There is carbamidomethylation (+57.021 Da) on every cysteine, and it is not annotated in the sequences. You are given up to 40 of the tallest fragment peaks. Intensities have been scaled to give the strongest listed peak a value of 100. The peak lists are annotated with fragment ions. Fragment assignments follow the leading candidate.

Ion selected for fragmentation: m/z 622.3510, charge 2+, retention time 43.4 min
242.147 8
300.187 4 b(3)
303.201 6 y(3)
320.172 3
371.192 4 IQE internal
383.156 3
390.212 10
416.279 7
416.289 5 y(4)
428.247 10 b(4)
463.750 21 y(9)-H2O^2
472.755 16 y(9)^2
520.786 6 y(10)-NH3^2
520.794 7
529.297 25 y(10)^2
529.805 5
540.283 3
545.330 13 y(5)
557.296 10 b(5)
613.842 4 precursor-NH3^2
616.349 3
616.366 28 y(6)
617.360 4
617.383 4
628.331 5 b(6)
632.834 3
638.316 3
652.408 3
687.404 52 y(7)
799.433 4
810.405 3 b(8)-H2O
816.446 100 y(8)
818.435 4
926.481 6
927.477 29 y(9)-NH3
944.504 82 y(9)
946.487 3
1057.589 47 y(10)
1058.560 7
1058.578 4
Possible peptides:
  SVIQEAAELGVK	99%
Modifications: none
Formula: C54H94N14O19
Monoisotopic mass: 1242.6820 Da
Share of listed intensity explained: 84%
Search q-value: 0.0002
Protein match: Acetate--CoA ligase [ADP-forming] II subunit alpha (NEF87_004163, A0ABY6HWH2)
Residues: 89-100
Observed mass: 1242.687 Da

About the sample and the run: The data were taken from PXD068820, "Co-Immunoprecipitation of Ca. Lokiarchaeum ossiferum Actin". The sample under study is from Candidatus Lokiarchaeum ossiferum. Sample details: material: formaldehyde-crosslinked cell lysate; treatment: IgG beads (control); extract: immunoprecipitation, on-bead digest. Digestion of the proteins employed trypsin. Instrument = timsTOF HT.